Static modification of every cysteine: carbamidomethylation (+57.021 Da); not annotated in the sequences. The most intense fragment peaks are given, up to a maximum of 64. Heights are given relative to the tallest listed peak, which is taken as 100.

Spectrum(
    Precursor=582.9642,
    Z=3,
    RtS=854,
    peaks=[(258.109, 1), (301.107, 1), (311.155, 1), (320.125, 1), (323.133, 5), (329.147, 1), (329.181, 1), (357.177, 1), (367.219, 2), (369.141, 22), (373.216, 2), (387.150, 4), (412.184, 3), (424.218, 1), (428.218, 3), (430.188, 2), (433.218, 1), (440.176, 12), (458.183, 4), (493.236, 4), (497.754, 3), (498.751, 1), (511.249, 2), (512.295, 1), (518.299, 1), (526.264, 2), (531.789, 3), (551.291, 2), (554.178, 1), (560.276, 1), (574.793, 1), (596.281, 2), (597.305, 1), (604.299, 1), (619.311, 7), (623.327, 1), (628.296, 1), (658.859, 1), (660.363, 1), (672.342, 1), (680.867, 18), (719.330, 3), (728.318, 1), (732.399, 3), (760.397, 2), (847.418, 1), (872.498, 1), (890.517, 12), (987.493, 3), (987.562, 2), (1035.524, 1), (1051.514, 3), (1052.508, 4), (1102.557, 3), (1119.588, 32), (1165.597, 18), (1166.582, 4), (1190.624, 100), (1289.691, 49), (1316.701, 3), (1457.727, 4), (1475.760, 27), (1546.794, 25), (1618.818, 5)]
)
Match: EAADAVAGGDITFRPTR, probability 0.99
Mods: none | Elemental formula: C74H119N23O26 | Calculated mass: 1745.8697 Da | Mass error: +0.6 ppm | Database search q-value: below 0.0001 | Protein: Valine--tRNA ligase (valS, B2UMS7) | Observed mass: 1745.871 Da
Fragment assignments:
internal-AAD: 258.109
internal-AADA: 329.147
internal-ADAV: 357.177
b4-H2O: 369.141
y3: 373.216
b4: 387.150
b5-H2O: 440.176
b5: 458.183
y4-NH3: 512.295
y9 2+: 531.789
y10-H2O 2+: 551.291
b7: 628.296
y13 2+: 680.867
y7: 890.517
y10-NH3: 1102.557
y10: 1119.588
y11: 1190.624
y12: 1289.691
y14: 1475.760
y15: 1546.794

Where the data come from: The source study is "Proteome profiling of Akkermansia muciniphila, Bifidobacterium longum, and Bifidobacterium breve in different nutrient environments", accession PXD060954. The sample was taken from Akkermansia muciniphila ATCC BAA-835. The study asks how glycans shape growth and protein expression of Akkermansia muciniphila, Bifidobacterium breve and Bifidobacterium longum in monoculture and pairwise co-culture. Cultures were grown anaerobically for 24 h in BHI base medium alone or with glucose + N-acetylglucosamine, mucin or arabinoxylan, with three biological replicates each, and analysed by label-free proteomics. Conditions of this sample: strain: ATCC BAA-835; treatment: monoculture; medium: BHI base medium; material: cell pellet; time: 24 h. The proteins were cleaved with trypsin. Mass spectrometer used: timsTOF Pro.